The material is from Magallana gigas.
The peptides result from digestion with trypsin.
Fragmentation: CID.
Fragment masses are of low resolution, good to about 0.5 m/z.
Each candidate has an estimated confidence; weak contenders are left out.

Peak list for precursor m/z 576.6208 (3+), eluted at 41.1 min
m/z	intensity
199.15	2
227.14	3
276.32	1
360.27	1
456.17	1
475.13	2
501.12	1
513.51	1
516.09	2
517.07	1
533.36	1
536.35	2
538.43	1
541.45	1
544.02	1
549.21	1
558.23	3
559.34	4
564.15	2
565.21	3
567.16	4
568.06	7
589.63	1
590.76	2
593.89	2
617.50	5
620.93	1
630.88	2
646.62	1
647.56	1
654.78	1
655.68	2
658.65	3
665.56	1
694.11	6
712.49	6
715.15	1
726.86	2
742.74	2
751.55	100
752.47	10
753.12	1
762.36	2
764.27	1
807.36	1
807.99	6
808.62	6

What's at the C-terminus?
That is lysine (K).

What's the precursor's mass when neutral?
It is 1726.841 Da, since (m/z − 1.00728) × 3 gives that value.

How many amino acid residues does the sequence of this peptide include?
15 residues in total.

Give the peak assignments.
{"536.35": "y9++", "658.65": "y11++", "694.11": "y12++", "751.55": "y13++", "807.99": "y14++", "227.14": "b2", "199.15": "a2"}

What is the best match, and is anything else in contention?
ILDAEDVDVNRPDEK
Estimated probability: 0.99
Other contenders: n/a

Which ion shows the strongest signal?
The peak at m/z 751.55 comes from y13++, that is, the last 13 residues (DAEDVDVNRPDEK), charge 2+.

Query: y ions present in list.
y9, y11, y12, y13 and y14.

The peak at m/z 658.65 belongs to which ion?
For m/z 658.65, the assignment is y11++: the last 11 residues (EDVDVNRPDEK), charge 2+.

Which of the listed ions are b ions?
b2.